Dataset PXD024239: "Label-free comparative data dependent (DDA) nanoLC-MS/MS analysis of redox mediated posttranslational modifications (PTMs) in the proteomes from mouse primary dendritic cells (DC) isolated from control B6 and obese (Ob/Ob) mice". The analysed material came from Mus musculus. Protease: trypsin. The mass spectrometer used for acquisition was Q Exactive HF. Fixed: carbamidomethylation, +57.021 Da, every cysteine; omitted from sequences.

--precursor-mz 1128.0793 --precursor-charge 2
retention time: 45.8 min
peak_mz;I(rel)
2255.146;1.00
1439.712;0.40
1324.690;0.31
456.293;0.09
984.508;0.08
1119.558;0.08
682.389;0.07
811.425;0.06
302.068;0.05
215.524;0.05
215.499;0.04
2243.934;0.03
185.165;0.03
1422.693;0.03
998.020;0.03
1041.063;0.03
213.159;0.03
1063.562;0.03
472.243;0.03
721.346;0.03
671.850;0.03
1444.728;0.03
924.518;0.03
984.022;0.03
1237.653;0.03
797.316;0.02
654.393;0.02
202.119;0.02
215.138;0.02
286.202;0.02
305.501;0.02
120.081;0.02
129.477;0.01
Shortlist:
1. IVSRPEELREDDVGTGAGLLE [0.90]
Modified residues: none | Chemical formula: C95H159N27O36 | Precursor mass error: -0.0 ppm | Matched intensity: 79% | Backbone bonds with an ion: 8 of 20 | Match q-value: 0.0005 | Taxon: Mus musculus
Peak identities: 2255.146 is precursor, 1439.712 is b12, 1324.690 is b11, 456.293 is b4, 1119.558 is precursor-NH3(2+), 682.389 is b6, 811.425 is b7, 185.165 is a2, 1422.693 is b12-NH3, 998.020 is b19(2+), 213.159 is b2, 1444.728 is y14, 924.518 is b8, 654.393 is a6